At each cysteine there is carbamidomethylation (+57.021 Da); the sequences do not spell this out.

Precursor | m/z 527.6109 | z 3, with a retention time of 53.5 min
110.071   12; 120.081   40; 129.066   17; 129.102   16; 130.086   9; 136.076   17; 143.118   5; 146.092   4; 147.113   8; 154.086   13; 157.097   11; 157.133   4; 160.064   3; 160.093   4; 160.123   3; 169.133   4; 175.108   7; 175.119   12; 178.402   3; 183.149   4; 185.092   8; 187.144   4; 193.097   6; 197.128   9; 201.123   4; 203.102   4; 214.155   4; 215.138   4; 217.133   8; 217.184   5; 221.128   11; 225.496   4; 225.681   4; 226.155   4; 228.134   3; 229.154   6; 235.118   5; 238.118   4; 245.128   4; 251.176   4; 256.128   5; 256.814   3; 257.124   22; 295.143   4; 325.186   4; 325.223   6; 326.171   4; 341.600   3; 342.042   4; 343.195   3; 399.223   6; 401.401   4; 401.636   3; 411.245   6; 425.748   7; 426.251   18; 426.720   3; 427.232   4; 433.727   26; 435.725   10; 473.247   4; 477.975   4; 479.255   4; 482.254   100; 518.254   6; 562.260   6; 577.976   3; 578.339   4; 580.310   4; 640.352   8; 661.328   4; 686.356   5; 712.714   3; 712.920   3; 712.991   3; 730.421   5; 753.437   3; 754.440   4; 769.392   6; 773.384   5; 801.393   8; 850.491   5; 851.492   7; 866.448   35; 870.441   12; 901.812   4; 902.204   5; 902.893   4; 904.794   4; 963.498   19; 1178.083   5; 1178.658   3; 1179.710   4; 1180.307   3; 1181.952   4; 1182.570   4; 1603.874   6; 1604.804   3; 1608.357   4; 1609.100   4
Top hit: GAQLTFPPETQHVR, 99%
Modified residues: none
Theoretical neutral mass: 1579.8107 Da
Matched intensity: 41%
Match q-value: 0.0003
Peaks accounted for: y1 (175.119); y3 (411.245); y5 (640.352); y6 (769.392); y7 (866.448); y7^2 (433.727); y8 (963.498); y8^2 (482.254); b2 (129.066); b3 (257.124); y8-H2O^2 (473.247); int QLT-H2O (325.186); int QLT (343.195); immonium H (110.071); immonium F (120.081)

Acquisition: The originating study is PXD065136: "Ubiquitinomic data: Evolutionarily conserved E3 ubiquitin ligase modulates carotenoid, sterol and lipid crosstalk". Species: Phaffia rhodozyma. Digestion protease: trypsin. Acquisition details: instrument Q Exactive HF-X, fragmentation HCD.